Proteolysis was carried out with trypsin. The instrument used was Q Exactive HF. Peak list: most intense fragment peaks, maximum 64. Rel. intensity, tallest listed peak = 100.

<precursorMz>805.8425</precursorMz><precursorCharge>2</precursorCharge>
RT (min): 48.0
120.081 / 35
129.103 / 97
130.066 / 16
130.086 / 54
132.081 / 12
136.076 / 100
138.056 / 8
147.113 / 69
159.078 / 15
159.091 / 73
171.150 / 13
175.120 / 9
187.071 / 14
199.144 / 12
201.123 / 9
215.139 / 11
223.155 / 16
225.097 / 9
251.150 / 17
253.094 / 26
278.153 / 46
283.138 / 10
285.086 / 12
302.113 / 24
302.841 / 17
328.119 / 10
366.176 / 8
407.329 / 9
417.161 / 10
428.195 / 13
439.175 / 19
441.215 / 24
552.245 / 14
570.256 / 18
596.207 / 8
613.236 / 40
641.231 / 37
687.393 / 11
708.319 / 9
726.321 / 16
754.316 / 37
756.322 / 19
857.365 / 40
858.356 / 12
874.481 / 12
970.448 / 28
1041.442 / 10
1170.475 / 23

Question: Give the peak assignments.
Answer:
147.113: y1
278.153: y2
441.215: y3
570.256: y4
756.322: y6
857.365: y7
970.448: y8
641.231: b5
754.316: b6
1170.475: b10
129.103: y1-H2O
130.086: y1-NH3
552.245: y4-H2O
613.236: a5
726.321: a6
159.078: internal-TG
187.071: internal-GE
215.139: internal-LT
223.155: internal-HL-CO
225.097: internal-DH-CO
251.150: internal-HL
253.094: internal-DH
302.113: internal-DW
366.176: internal-DHL
417.161: internal-TGEE
439.175: internal-WDH
136.076: imm Y
159.091: imm W

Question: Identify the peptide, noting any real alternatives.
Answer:
1. SDWDHLTGEEYMK (prob. 99%)

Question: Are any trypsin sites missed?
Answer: Zero missed sites.